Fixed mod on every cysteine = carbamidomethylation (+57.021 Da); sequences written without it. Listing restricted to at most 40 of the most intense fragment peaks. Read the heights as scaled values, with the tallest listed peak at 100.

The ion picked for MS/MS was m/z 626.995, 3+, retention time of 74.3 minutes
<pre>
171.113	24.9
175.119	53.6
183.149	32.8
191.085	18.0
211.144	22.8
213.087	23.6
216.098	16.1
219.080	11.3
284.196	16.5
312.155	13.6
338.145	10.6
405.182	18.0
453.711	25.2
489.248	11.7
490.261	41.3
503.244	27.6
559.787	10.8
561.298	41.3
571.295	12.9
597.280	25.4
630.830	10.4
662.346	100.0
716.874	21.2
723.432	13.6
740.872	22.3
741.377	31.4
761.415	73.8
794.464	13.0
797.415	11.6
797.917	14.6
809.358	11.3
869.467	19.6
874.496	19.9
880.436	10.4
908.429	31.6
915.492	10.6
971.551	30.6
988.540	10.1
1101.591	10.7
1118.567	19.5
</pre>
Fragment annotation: 175.119 y1+ | 490.261 y4+ | 561.298 y5+ | 662.346 y6+ | 761.415 y7+ | 874.496 y8+ | 971.551 y9+ | 597.280 b5+ | 809.358 b7+ | 405.182 b7++ | 908.429 b8+ | 503.244 b9++ | 1118.567 b10+ | 559.787 b10++ | 880.436 a8+ | 183.149 int. PI-CO | 211.144 int. PI | 213.087 int. PD | 312.155 int. PDV | 338.145 int. EAH
Proposed peptides:
  MKEAHPDVPIVTASLDR | confident
Chemical formula: C81H135N23O26S | Calculated mass: 1877.9669 Da | Share of listed intensity explained: 65% | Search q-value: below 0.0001 | Source protein: Uracil phosphoribosyltransferase (upp, Q5LPC2) | Position in protein: 171-187 | Observed mass: 1877.963 Da

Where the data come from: Species in the dataset: Alteromonas macleodii and Ruegeria pomeroyi DSS-3. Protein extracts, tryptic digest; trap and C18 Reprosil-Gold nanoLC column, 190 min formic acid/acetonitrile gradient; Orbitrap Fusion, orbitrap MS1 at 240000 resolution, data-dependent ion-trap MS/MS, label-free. Sample conditions: strain: DSS-3; material: cells; medium: glucose + acetate. Protease for the digest: trypsin. Tandem mass spectra were obtained on Orbitrap Fusion.